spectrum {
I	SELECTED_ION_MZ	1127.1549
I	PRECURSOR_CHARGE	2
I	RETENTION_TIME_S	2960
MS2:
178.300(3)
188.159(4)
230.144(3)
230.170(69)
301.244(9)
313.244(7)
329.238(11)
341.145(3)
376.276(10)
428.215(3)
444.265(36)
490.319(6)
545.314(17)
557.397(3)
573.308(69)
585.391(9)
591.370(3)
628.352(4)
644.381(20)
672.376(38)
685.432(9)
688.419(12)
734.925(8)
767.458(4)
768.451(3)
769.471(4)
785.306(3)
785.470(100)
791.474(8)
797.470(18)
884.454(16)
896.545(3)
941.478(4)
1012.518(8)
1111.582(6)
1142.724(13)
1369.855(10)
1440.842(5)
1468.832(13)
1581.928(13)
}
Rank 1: [+229.1629]-VDEVPDGAVK[+229.1629]PPTNK[+229.1629]
Posterior probability: 0.99
Chemical formula: C92[13C]12H172N21[15N]3O30; Precursor mass error: -1.4 ppm; Explained intensity: 94%; Bonds covered: 13 of 14; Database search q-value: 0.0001; Measured neutral mass: 2252.295 Da
Peak identities:
mz,ion
230.170,intact tag
301.244,a1
329.238,b1
341.145,int. PDGA
376.276,y1
444.265,b2
490.319,y2
545.314,a3
573.308,b3
585.391,int. GAVK[+229.1629]
591.370,y3
644.381,a4
672.376,b4
685.432,y9++
688.419,y4
734.925,b10++
767.458,y5-H2O
768.451,y5-NH3
785.470,y5
791.474,y11++
797.470,int. PDGAVK[+229.1629]
884.454,b6
941.478,b7
1012.518,b8
1111.582,b9
1142.724,y6
1369.855,y9
1440.842,a10
1468.832,b10
1581.928,y11

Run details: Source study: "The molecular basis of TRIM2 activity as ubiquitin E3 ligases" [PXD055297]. The study's record names Homo sapiens and Mus musculus. The sample: method: TMT isobaric labelling, high pH reversed-phase fractionation, nanoLC-MS/MS DDA; fraction: fraction 11. Proteins were proteolysed with trypsin. The technique used to fragment the peptides was HCD.